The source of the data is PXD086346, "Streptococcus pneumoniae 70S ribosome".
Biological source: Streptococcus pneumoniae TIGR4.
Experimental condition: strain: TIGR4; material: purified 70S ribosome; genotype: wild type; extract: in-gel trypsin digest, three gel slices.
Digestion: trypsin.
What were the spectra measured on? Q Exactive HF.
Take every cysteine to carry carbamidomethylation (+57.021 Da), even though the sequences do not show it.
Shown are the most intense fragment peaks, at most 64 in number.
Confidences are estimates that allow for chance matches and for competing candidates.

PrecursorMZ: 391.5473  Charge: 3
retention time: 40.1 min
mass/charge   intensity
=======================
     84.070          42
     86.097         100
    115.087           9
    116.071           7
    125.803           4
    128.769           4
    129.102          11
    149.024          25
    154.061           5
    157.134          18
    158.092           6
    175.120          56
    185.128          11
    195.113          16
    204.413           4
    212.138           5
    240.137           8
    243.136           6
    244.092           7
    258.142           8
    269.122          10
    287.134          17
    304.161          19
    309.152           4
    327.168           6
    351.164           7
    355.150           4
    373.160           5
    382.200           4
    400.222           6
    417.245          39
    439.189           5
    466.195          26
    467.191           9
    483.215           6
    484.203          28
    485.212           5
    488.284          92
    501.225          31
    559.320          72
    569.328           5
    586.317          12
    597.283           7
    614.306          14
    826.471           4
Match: KEDQIAALER [high, 99%]
Mass error: +0.3 ppm
Matched intensity: 71%
Bonds covered: 7 of 9
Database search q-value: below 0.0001
Measured neutral mass: 1171.620 Da
Explained peaks: 175.120 -> y1, 304.161 -> y2, 417.245 -> y3, 488.284 -> y4, 559.320 -> y5, 258.142 -> b2, 501.225 -> b4, 614.306 -> b5, 158.092 -> y1-NH3, 287.134 -> y2-NH3, 400.222 -> y3-NH3, 240.137 -> b2-H2O, 483.215 -> b4-H2O, 484.203 -> b4-NH3, 597.283 -> b5-NH3, 586.317 -> a5, 157.134 -> int. IA-CO, 185.128 -> int. IA, 244.092 -> int. DQ, 86.097 -> immonium L/I